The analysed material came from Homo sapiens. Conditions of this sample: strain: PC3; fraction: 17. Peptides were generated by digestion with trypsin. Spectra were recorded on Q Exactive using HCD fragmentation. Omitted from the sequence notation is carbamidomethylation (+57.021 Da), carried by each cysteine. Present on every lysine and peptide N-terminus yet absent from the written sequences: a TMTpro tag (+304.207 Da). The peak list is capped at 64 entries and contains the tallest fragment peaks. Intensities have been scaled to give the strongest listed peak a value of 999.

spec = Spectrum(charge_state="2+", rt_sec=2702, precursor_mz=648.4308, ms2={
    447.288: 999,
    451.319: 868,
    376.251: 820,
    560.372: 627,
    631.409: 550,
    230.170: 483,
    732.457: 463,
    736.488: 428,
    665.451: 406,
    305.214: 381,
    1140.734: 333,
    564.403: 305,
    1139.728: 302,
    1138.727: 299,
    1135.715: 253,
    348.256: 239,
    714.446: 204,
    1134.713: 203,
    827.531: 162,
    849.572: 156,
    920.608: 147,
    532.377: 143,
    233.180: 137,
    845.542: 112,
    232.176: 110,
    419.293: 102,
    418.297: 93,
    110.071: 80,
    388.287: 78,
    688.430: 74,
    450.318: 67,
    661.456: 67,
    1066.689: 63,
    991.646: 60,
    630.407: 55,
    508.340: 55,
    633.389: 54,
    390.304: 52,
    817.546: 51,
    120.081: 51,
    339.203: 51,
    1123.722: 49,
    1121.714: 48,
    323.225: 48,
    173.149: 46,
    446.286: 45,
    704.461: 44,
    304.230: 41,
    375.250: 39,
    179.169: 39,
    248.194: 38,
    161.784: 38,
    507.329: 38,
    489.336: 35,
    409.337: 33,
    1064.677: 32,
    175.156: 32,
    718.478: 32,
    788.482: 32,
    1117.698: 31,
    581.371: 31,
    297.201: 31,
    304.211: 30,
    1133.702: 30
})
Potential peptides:
#1 AAIATIK, confident
Calculated mass: 1294.8470 Da
Intensity explained: 66%
Bonds covered: 6 of 6
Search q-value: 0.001
Ion assignments: 451.319 = y1; 564.403 = y2; 665.451 = y3; 736.488 = y4; 849.572 = y5; 920.608 = y6; 376.251 = b1; 447.288 = b2; 560.372 = b3; 631.409 = b4; 732.457 = b5; 845.542 = b6; 718.478 = y4-18; 714.446 = b5-18; 827.531 = b6-18; 348.256 = a1; 419.293 = a2; 532.377 = a3; 704.461 = a5; 817.546 = a6; 305.214 = intact tag